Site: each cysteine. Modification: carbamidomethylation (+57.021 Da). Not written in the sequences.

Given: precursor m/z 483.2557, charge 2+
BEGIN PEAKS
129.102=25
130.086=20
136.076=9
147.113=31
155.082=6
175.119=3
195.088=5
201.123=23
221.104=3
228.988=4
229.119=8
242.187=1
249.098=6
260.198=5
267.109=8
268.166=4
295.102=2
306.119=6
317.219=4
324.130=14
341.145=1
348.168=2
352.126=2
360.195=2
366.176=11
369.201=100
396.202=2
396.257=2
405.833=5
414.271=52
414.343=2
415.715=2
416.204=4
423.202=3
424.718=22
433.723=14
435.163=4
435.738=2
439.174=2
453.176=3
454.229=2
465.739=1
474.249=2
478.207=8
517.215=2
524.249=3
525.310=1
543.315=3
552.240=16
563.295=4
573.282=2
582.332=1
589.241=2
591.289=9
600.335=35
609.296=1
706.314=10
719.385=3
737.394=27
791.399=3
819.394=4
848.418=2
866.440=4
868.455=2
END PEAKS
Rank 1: VEHGEPGLK (very strong)
Modified residues: none | Explained intensity: 85% | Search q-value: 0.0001 | Measured neutral mass: 964.497 Da
Matched peaks:
y1 147.113
y2 260.198
y3 317.219
y4 414.271
y5 543.315
y6 600.335
y7 737.394
y7++ 369.201
y8 866.440
y8++ 433.723
b2 229.119
b3 366.176
b4 423.202
b5 552.240
b7 706.314
b8 819.394
y1-H2O 129.102
y1-NH3 130.086
y2-H2O 242.187
y5-H2O 525.310
y6-H2O 582.332
y7-H2O 719.385
y7-H2O++ 360.195
y8-H2O 848.418
y8-H2O++ 424.718
b3-H2O 348.168
a2 201.123
a5 524.249
precursor-H2O++ 474.249
int. PG 155.082
int. HG 195.088
int. EH-H2O 249.098
int. EH 267.109
int. PGL 268.166
int. EHG-H2O 306.119
int. EHG 324.130
int. GEPG 341.145
int. EHGE 453.176

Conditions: Sample details: organism: Metallosphaera javensis; material: whole cells; treatment: none (host monoculture). Protein cleavage by trypsin. Measured on Orbitrap Exploris 480 (HCD).